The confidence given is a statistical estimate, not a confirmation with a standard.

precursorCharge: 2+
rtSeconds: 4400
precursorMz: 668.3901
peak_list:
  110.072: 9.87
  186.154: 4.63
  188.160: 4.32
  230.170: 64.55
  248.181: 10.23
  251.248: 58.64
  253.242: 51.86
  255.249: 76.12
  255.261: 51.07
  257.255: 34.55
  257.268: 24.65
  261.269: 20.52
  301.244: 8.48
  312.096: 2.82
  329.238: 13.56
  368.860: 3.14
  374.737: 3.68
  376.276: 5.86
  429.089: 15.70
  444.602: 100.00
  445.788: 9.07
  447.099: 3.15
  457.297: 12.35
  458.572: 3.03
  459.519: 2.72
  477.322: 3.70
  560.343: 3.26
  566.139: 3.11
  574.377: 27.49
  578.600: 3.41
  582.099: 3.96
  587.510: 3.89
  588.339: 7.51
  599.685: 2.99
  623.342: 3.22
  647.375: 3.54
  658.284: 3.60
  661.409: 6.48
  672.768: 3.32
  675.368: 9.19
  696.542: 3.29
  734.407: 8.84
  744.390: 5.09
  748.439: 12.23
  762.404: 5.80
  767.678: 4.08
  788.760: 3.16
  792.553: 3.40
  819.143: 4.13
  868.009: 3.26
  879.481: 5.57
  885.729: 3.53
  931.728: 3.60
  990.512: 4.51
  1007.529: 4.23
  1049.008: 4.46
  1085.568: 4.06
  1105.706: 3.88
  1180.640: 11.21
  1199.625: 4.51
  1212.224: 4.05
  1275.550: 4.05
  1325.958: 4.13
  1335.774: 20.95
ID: (tmt)-VQMSSPTK(tmt)
Est. probability: 0.99
Elemental formula: C52[13C]8H104N12[15N]2O17S
Explained intensity: 28%
Backbone bonds with an ion: 7 of 7
Source protein: alpha-mannosidase (A0A3Q2GKK0)
Residues: 488-495
Organism: Cyprinodon variegatus
Fragment annotation: y1+ at 376.28, y2+ at 477.32, y3+ at 574.38, y4+ at 661.41, y5+ at 748.44, y6+ at 879.48, y7+ at 1007.53, b1+ at 329.24, b2+ at 457.30, b3+ at 588.34, b4+ at 675.37, b5+ at 762.40, y7-NH3+ at 990.51, b5-H2O+ at 744.39, a1+ at 301.24, a3+ at 560.34, a4+ at 647.38, a5+ at 734.41, precursor+ at 1335.77, tag ion at 230.17

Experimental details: Organism: Cyprinodon variegatus. Sample details: run type: fraction series; material: liver; sex: male; TMT mix: 5 ethinyl estradiol 100 ng/L pools and 5 solvent control (DMSO) pools; time: 7 days exposure. Enzyme used for proteolysis: trypsin. The spectra were recorded on LTQ Orbitrap Elite.